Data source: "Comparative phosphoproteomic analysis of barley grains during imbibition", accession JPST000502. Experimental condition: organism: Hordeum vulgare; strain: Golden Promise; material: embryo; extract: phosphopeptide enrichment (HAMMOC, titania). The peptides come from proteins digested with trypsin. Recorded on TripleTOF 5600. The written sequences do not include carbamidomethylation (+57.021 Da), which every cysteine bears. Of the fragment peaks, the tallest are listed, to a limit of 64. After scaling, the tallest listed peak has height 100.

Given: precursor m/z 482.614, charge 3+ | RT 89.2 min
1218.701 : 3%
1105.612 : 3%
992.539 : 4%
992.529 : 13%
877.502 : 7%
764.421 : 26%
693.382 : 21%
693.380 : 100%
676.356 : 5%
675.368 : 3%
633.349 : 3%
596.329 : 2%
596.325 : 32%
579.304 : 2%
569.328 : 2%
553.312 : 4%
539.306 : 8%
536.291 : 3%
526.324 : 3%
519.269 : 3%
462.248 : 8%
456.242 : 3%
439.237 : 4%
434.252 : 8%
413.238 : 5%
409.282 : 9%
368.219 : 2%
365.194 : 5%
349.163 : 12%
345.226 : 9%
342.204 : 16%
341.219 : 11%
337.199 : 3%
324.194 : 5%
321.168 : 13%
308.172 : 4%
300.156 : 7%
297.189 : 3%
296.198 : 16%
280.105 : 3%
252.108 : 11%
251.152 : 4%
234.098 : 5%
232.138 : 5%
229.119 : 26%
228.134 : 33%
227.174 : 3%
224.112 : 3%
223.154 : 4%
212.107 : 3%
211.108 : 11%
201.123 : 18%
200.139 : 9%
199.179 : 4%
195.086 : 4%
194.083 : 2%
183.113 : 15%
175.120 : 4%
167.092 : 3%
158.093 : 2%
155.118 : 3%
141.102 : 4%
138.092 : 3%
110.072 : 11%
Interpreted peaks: 175.120 y_1, 232.138 y_2, 345.226 y_3, 539.306 y_5, 596.325 y_6, 693.380 y_7, 764.421 y_8, 877.502 y_9, 992.529 y_10, 1105.612 y_11, 553.312 y_11^2, 1218.701 y_12, 228.134 b_2, 341.219 b_3, 569.328 b_5, 158.093 y_1-17, 579.304 y_6-17, 676.356 y_7-17, 211.108 b_2-17, 324.194 b_3-17, 200.139 a_2, 167.092 int(GH-28), 195.086 int(GH), 199.179 int(LL-28), 201.123 int(LD-28), 223.154 int(HL-28), 227.174 int(LL), 229.119 int(LD), 251.152 int(HL), 252.108 int(GGH), 300.156 int(DLA), 308.172 int(GHL), 342.204 int(LLD), 349.163 int(PGGH), 365.194 int(GGHL), 413.238 int(LDLA), 462.248 int(PGGHL), 519.269 int(PGGHLG), 110.072 immonium H
Match: LNLLDLAPGGHLGR 0.99
Elemental formula: C64H108N20O18; Backbone bonds with an ion: 11 of 13